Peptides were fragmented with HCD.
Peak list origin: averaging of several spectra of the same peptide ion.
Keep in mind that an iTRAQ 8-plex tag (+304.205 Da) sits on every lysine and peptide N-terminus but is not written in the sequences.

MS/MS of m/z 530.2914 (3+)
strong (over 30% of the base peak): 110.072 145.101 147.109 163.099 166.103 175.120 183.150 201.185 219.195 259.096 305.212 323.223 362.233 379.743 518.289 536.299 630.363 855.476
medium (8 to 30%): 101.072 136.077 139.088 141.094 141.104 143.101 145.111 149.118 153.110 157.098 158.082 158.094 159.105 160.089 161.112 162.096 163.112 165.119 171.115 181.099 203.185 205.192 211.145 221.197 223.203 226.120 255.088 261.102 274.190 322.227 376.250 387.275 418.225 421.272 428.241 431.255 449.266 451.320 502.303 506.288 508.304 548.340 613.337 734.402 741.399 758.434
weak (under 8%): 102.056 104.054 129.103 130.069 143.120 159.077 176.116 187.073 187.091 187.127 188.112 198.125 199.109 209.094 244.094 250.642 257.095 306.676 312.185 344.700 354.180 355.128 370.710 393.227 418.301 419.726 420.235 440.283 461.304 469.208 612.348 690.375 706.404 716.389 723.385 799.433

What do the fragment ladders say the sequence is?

With a charge of 3+, the precursor at m/z 530.2914 amounts to 1587.852 Da as a neutral molecule.

y series, C-terminal end first, starting from the mass of water plus a proton (19.018):
y1 175.120: +156.102 = R
y2 274.190: +99.070 = V
y3 387.275: +113.085 = L/I
y4 502.303: +115.028 = D
y5 630.363: +128.060 = Q
y7 855.476: +225.113 = possibly P + Q
What remains between the final y ion and the whole peptide (MH+)? 733.38 = an unresolved gap

Reading from the N-terminal end, the b series starts at a proton (1.007):
b1 362.233: +361.226 = G with the terminal +304.21
b2 449.266: +87.033 = S
b3 536.299: +87.033 = S
b5 734.402: +198.103 = possibly P + T

Combined: GSS[198.103][225.113]QDLVR. These steps give only the mass of each gap. I and L are not distinguished.

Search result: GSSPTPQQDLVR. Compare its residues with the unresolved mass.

PT weighs 198.100, for the gap of 198.103.
PQ weighs 225.111, for the gap of 225.113.
The peptide's calculated mass is 1587.852 Da.

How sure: confident, 99%
Matched peaks: y7 = 855.476, b3 = 536.299, y1 = 175.120, b3-H2O = 518.289, y5 = 630.363, b1 = 362.233, whole tag = 305.212, y3 = 387.275, b2 = 449.266, a3 = 508.304, b2-H2O = 431.255, y6-NH3 = 741.399, y7^2 = 428.241, y4 = 502.303, imm Q = 101.072, b5 = 734.402, a2 = 421.272, y1-NH3 = 158.094, y5-NH3 = 613.337, y2 = 274.190, int PQQD = 469.208, b5-H2O = 716.389, y7-NH3^2 = 419.726, a5 = 706.404, int PQQ = 354.180, y5-H2O^2 = 306.676, y6-H2O^2 = 370.710, y7-NH3^2 M+1 = 420.235, y5-H2O = 612.348